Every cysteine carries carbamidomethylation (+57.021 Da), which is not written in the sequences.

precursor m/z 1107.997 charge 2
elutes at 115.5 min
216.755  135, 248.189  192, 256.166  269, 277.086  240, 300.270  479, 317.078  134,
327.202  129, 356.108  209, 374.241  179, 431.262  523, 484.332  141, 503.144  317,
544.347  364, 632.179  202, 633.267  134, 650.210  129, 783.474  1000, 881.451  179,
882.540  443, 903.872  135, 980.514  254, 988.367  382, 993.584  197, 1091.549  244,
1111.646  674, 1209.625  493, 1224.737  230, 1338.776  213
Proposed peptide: EDEM(+15.99)EENLTQVGS(+79.97)ILGNLK (confident)
PTMs: oxidation on M4 and phosphorylation on S13 | Calculated monoisotopic mass: 2213.9763 Da | Matched intensity: 72% | From protein: Synaptosomal-associated protein 23 (SNAP23, O00161) | Taxon: Homo sapiens | Precursor neutral mass: 2213.979 Da | Residues the ladder does not order: E1-L8, T9-Q10, G12-I14, N17-K19
Identified fragments:
- 374.241: y(3) +NLK
- 431.262: y(4) +G
- 544.347: y(5) +L
- 881.451: y(8) +GS(+79.97)I
- 980.514: y(9) +V
- 1209.625: y(11) +TQ
- 783.474: y(8)-H3PO4
- 882.540: y(9)-H3PO4
- 1091.549: y(10)-NH3
- 1111.646: y(11)-H3PO4
- 1224.737: y(12)-H3PO4
- 1338.776: y(13)-H3PO4
- 356.108: b(3)-H2O
- 503.144: b(4)-H2O
- 988.367: b(8)-H2O
- 277.086: int(EM(+15.99))

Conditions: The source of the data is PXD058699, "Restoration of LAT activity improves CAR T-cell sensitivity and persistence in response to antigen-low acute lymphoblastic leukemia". The sample comes from Homo sapiens. Conditions of this sample: strain: Jurkat (CD22BBz CAR clone) co-incubated with NALM6; material: cells; time: 15 min co-incubation; extract: phosphopeptides (TiO2 and Fe-NTA enrichment); fraction: high pH fraction 5. The protease used was trypsin. Spectra were acquired by HCD fragmentation; the instrument was Q Exactive HF-X.